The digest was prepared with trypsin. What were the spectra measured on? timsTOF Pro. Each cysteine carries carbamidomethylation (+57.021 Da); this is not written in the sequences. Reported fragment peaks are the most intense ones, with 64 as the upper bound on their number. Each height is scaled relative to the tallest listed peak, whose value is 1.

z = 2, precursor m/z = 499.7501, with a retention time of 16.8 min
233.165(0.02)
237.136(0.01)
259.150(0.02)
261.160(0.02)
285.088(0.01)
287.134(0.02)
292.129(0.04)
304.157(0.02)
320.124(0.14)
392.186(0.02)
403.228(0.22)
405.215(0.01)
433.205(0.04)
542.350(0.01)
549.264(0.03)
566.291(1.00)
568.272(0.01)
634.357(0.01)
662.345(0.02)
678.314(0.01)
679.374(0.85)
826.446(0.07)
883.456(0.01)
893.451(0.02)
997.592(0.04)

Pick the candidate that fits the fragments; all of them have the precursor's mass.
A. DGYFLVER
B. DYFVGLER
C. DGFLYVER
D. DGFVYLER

Pick C, DGFLYVER.

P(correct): 0.99
Assigned peaks:
* 233.165 = int. FL-CO
* 261.160 = int. FL
* 287.134 = y2-NH3
* 292.129 = a3
* 304.157 = y2
* 320.124 = b3
* 403.228 = y3
* 405.215 = y6-NH3^2+
* 433.205 = b4
* 549.264 = y4-NH3
* 566.291 = y4
* 662.345 = y5-NH3
* 679.374 = y5
* 826.446 = y6
* 883.456 = y7